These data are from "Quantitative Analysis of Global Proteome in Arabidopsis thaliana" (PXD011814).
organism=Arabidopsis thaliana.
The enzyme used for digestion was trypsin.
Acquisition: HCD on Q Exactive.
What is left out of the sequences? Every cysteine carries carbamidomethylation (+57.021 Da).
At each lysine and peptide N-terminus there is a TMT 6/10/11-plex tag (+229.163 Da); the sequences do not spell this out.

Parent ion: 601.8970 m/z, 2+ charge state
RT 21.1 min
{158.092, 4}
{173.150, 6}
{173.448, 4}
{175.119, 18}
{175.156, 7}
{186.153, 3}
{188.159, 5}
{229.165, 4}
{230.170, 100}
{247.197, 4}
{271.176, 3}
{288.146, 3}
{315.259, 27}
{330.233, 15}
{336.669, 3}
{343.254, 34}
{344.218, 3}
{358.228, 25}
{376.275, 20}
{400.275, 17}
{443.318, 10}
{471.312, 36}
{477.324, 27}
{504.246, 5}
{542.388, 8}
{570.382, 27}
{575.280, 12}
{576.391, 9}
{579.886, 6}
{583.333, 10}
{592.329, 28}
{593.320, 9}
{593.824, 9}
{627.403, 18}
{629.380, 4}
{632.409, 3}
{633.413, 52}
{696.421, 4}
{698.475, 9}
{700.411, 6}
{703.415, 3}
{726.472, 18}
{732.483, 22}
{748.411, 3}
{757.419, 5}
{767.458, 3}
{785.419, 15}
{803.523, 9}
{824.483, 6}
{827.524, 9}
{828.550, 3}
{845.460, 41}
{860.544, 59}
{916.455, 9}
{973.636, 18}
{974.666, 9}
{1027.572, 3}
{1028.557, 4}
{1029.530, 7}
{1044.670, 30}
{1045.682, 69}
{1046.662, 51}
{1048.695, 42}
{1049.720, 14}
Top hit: IGAVGVTK (firm)
Mods: only the fixed ones | Formula: C49[13C]8H101N11[15N]2O14 | Explained intensity: 51% | Source protein: Outer envelope pore protein 16-1, chloroplastic (OEP161, Q9ZV24) | Residues: 36-43 | Organism: Arabidopsis thaliana | Precursor neutral mass: 1201.779 Da
Interpreted peaks: 376.275 -> y1 | 477.324 -> y2 | 576.391 -> y3 | 633.413 -> y4 | 732.483 -> y5 | 803.523 -> y6 | 860.544 -> y7 | 343.254 -> b1 | 400.275 -> b2 | 471.312 -> b3 | 570.382 -> b4 | 627.403 -> b5 | 726.472 -> b6 | 827.524 -> b7 | 358.228 -> y5-NH3^2 | 315.259 -> a1 | 443.318 -> a3 | 542.388 -> a4 | 698.475 -> a6 | 230.170 -> tag ion